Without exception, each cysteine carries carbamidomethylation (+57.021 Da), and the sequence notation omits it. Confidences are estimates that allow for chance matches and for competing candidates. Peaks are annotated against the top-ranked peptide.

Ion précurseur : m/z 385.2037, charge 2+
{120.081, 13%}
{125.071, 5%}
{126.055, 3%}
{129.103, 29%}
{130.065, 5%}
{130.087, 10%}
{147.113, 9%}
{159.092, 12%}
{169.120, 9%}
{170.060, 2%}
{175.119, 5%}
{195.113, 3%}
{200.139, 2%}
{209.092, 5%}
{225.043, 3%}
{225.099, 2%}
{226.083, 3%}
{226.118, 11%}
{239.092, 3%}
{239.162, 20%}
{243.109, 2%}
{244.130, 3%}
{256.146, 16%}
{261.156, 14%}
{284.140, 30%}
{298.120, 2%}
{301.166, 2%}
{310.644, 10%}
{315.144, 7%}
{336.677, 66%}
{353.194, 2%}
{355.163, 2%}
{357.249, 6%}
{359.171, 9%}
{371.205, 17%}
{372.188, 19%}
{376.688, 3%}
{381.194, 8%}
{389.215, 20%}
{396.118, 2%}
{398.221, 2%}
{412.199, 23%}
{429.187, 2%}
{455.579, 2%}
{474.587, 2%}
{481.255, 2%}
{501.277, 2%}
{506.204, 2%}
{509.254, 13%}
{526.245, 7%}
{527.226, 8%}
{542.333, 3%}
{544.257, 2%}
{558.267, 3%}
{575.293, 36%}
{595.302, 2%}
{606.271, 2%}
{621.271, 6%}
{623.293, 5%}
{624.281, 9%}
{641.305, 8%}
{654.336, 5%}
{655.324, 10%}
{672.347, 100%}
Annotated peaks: 672.347: y5+, 336.677: y5++, 575.293: y4+, 284.140: int(PW), 129.103: y1-H2O+, 412.199: int(PWQ), 389.215: y3+, 372.188: y3-NH3+, 371.205: y3-H2O+, 256.146: int(PW-CO), 261.156: y2+, 509.254: b4+, 159.092: W immonium, 130.087: y1-NH3+, 655.324: y5-NH3+, 147.113: y1+, 381.194: b3+, 526.245: int(PWQN), 315.144: int(WQ), 623.293: b5+, 195.113: b2+, 558.267: y4-NH3+, 376.688: precursor-NH3++, 244.130: y2-NH3+, 243.109: int(QN), 595.302: a5+, 606.271: b5-NH3+, 481.255: a4+, 429.187: int(WQN), 353.194: a3+
Assignment: PPWQNK - firm
Modifications: none; Molecular formula: C36H52N10O9; Calculated monoisotopic mass: 768.3919 Da; Source protein: N(6)-adenine-specific methyltransferase METTL4 (METTL4, Q8N3J2); Residues: 288-293; Taxon: Homo sapiens; Observed mass: 768.393 Da; Order not fixed by the main ion series: none

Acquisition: This one is from Homo sapiens. Fragmentation = HCD.